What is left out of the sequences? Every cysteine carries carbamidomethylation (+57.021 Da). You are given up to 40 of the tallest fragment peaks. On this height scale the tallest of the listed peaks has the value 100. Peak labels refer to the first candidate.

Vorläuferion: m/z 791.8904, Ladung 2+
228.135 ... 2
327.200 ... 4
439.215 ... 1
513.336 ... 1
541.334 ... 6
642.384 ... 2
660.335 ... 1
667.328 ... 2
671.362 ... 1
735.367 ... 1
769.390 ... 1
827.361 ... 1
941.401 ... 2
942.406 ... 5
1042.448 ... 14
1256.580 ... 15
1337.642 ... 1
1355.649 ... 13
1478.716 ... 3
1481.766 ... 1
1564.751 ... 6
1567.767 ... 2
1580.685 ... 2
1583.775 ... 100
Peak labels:
228.14	b2
327.20	b3
439.22	y3
513.34	a4
541.33	b4
642.38	b5
667.33	y5
827.36	y6
941.40	y7
1042.45	y8
1256.58	y9
1337.64	y10-H2O
1355.65	y10
Best hit: NLVK[hydroxyisobutyryl]TNCDLYEK
Posterior probability: 90%
PTMs: hydroxyisobutyrylation on K4
Molecular formula: C68H111N17O24S
Monoisotopic mass: 1581.7709 Da
Precursor error: -2.9 ppm
Intensity explained: 34%
Cleavages seen: 7 of 11
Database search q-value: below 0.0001
Species: Mus musculus
Observed mass: 1581.766 Da
Residues the ladder does not order: N1-L2, D8-L9, Y10-K12

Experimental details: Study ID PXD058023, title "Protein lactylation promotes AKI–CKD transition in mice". The sample analysed here came from Mus musculus. Sample conditions: material: kidney. Enzyme: trypsin. Data acquired on timsTOF Pro. Fragment peaks have been charge-reduced to 1+ wherever their charge could be determined.